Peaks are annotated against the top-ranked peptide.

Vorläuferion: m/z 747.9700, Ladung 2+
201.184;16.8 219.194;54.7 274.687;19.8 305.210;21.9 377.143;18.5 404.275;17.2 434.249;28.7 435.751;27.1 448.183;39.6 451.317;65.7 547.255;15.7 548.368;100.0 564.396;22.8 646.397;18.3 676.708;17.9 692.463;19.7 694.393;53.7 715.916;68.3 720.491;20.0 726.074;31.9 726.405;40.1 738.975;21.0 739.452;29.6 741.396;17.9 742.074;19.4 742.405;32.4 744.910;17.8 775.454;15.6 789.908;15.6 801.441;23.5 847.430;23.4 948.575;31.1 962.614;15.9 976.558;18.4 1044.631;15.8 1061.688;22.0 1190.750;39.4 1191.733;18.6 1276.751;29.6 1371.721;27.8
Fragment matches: 451.317 [y1], 720.491 [y4], 962.614 [y6], 1061.688 [y7], 434.249 [b1], 646.397 [b3], 775.454 [b4], 1044.631 [b7], 738.975 [p-H2O^2], 739.452 [p-NH3^2], 305.210 [cleaved tag]
Match: (itraq8)-EVIEGIVK(itraq8) 98%
Mods: an iTRAQ 8-plex tag on the N-terminus and an iTRAQ 8-plex tag on K8
Calculated mass: 1493.9279 Da
Precursor error: -1.6 ppm
Measured neutral mass: 1493.925 Da
Order not fixed by the main ion series: G5-V7

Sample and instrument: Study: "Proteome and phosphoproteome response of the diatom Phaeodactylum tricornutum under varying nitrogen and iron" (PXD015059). Origin (species): Phaeodactylum tricornutum. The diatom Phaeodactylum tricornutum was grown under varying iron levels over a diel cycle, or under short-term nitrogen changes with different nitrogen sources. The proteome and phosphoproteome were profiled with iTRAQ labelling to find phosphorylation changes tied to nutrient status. Sample conditions: material: cells. Enzyme used for proteolysis: trypsin. Acquisition was done on LTQ Orbitrap Velos.